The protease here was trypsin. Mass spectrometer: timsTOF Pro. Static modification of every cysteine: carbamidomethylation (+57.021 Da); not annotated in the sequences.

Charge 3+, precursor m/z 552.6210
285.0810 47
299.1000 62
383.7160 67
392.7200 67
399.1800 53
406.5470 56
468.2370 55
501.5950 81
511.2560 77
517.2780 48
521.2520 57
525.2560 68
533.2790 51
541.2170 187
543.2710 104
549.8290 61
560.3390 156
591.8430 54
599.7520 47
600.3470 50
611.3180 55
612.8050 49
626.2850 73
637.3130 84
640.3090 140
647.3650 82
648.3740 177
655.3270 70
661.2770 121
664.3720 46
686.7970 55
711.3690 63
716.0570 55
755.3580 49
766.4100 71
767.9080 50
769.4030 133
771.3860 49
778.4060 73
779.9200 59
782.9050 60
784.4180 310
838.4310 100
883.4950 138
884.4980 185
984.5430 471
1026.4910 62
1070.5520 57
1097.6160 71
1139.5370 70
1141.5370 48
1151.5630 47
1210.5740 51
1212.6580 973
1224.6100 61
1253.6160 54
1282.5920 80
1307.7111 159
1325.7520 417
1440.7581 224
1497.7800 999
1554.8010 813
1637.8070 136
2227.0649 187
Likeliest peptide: TGGDLDITVHSGGSLVK
Estimated confidence: almost certain, 99%
Molecular formula: C70H118N20O26
Intensity explained: 64%
Cleavages seen: 12 of 16
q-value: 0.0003
Order not fixed by the main ion series: S14-K17
Assigned peaks: [(383.72, "y8-H2O 2+"), (392.72, "y8 2+"), (541.22, "b6-H2O"), (560.34, "y6"), (640.31, "b14-H2O 2+"), (647.37, "y7"), (755.36, "b8-H2O"), (766.41, "y8-H2O"), (769.40, "y16-NH3 2+"), (784.42, "y8"), (883.50, "y9"), (984.54, "y10"), (1097.62, "y11"), (1210.57, "b13"), (1212.66, "y12"), (1307.71, "y13-H2O"), (1325.75, "y13"), (1440.76, "y14"), (1497.78, "y15"), (1554.80, "y16")]